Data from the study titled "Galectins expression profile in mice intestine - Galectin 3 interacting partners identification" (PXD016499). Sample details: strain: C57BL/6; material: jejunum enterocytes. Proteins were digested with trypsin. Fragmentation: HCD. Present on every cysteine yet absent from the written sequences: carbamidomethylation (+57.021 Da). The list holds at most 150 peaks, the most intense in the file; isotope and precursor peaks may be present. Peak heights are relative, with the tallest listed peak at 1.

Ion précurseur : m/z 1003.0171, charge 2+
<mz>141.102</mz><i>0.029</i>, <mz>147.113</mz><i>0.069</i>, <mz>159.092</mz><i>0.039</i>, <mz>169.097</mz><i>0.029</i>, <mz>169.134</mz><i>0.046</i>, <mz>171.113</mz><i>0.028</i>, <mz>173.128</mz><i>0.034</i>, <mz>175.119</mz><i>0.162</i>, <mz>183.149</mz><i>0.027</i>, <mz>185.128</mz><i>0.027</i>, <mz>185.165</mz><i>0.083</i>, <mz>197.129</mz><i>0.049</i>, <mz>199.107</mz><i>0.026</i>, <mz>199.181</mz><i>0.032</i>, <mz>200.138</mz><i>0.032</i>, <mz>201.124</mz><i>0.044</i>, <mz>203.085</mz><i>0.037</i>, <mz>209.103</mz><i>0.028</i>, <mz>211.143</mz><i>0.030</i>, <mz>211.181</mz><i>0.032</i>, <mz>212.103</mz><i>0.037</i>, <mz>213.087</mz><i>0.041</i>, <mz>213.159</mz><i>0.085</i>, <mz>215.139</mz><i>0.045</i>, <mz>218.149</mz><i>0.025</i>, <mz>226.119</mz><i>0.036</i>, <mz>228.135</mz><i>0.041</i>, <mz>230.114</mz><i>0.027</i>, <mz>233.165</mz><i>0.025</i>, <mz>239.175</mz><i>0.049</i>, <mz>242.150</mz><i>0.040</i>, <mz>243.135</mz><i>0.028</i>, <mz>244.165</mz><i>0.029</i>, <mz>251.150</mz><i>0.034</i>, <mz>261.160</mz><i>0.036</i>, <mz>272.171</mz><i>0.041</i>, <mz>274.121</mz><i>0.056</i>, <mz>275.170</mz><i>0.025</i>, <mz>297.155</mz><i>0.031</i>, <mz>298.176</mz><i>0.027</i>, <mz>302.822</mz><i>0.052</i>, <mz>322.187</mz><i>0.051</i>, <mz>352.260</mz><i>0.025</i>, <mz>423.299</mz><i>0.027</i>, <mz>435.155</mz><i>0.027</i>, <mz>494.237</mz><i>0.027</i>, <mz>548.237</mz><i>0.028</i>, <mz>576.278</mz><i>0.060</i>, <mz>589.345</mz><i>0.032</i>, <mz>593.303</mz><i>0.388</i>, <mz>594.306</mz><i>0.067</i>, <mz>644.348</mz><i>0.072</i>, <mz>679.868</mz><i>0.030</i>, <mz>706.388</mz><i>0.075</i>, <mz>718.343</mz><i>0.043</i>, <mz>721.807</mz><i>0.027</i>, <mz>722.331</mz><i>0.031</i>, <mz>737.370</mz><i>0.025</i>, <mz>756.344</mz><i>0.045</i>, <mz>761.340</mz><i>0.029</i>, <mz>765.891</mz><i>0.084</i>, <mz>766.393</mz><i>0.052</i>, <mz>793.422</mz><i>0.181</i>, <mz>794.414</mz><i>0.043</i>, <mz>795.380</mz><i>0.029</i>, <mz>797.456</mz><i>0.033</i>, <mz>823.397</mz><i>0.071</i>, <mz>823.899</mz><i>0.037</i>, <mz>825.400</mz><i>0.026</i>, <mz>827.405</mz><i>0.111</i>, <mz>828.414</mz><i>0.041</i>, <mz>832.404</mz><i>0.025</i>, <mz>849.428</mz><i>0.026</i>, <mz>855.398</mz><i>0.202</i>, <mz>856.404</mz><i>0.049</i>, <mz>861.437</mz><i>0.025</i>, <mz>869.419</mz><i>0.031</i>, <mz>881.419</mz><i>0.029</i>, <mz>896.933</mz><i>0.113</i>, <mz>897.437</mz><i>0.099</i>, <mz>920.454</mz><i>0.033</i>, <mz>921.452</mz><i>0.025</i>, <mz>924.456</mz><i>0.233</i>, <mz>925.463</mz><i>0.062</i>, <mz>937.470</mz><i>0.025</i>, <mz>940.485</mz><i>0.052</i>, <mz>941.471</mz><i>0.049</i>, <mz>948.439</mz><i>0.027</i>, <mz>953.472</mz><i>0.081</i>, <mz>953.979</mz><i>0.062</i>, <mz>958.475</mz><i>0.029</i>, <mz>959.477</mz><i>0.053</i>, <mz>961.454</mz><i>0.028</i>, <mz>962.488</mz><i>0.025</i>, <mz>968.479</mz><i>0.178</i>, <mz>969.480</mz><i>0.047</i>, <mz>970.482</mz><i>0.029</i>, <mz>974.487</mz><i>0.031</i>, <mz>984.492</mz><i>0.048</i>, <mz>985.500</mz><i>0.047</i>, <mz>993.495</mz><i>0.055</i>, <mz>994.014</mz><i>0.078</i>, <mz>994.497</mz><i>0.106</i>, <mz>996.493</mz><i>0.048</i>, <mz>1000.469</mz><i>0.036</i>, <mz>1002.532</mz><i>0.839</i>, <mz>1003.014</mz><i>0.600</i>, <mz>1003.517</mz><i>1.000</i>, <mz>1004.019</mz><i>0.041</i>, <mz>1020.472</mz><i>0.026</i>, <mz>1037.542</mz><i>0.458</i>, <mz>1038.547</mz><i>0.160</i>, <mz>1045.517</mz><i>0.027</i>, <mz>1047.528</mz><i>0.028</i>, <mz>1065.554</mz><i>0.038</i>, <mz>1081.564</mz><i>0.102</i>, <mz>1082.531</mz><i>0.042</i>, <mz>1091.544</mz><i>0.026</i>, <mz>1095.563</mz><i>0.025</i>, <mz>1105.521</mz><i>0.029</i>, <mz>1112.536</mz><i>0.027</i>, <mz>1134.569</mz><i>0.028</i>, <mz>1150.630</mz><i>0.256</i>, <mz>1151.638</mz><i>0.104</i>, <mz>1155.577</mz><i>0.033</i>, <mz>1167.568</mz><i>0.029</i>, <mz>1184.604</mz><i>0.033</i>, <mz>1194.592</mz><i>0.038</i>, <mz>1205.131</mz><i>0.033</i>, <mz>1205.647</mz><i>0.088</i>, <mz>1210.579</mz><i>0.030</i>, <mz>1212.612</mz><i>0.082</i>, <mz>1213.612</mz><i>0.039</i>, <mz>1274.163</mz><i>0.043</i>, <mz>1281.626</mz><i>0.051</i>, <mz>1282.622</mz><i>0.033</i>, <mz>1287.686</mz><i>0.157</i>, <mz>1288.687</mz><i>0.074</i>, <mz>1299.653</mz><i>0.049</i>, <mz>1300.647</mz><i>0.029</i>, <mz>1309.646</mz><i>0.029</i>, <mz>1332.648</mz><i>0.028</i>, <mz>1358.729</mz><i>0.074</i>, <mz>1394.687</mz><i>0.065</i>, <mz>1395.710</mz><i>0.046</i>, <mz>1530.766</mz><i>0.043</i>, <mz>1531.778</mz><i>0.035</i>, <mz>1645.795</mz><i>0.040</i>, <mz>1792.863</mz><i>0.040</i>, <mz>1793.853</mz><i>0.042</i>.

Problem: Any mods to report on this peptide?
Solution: The answer is no.

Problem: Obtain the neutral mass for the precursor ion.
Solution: 2004.020 Da, calculated as (m/z − 1.00728) × 2.

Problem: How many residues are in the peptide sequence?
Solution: Residue count: 18.

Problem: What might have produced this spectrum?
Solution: {"VLFDGDAHILMSIPSSFR": "99%"}

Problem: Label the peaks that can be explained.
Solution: precursor++ iso1 = 1003.517 | precursor++ = 1003.014 | y9 = 1037.542 | y5 = 593.303 | y10 = 1150.630 | y8 = 924.456 | b8 = 855.398 | y7 = 793.422 | b9 = 968.479 | y1 = 175.119 | y9 iso1 = 1038.547 | y11 = 1287.686 | y16++ = 896.933 | a8 = 827.405 | precursor-NH3++ = 994.497 | y10 iso1 = 1151.638 | b10 = 1081.564 | y16++ iso1 = 897.437 | b2 = 213.159 | y14++ = 765.891 | a2 = 185.165 | b11 = 1212.612 | y17++ = 953.472 | precursor-H2O++ = 994.014 | y6 = 706.388 | y11 iso1 = 1288.687 | y12 = 1358.729 | y11++ = 644.348 | y15++ = 823.397 | y5 iso1 = 594.306 | b13-H2O = 1394.687 | y17++ iso1 = 953.979 | y8 iso1 = 925.463 | y5-NH3 = 576.278 | y14++ iso1 = 766.393 | a9 = 940.485 | y2 = 322.187 | b12-H2O = 1281.626 | b12 = 1299.653 | b8 iso1 = 856.404 | b9 iso1 = 969.480 | int SI = 201.124 | y14 = 1530.766 | b7 = 718.343 | y16 iso1 = 1793.853 | a8 iso1 = 828.414 | precursor++ iso2 = 1004.019 | y16 = 1792.863 | y15 = 1645.795 | b11 iso1 = 1213.612 | b11-H2O = 1194.592 | y15++ iso1 = 823.899 | int LF = 261.160 | y14 iso1 = 1531.778 | int HI = 251.150 | int SI-CO = 173.128 | b12-H2O iso1 = 1282.622 | a11 = 1184.604 | y12++ = 679.868 | int IP = 211.143 | b9 iso2 = 970.482 | b12 iso1 = 1300.647 | int AH = 209.103 | int SIP = 298.176 | int IP-CO = 183.149 | int LF-CO = 233.165 | y13++ = 737.370

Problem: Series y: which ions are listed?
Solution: y1, y2, y5, y6, y7, y8, y9, y10, y11, y12, y13, y14, y15, y16 and y17.

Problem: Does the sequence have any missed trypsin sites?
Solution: No missed cleavages.

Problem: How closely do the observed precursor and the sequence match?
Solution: Computed m/z 1003.0142, giving +2.9 ppm error.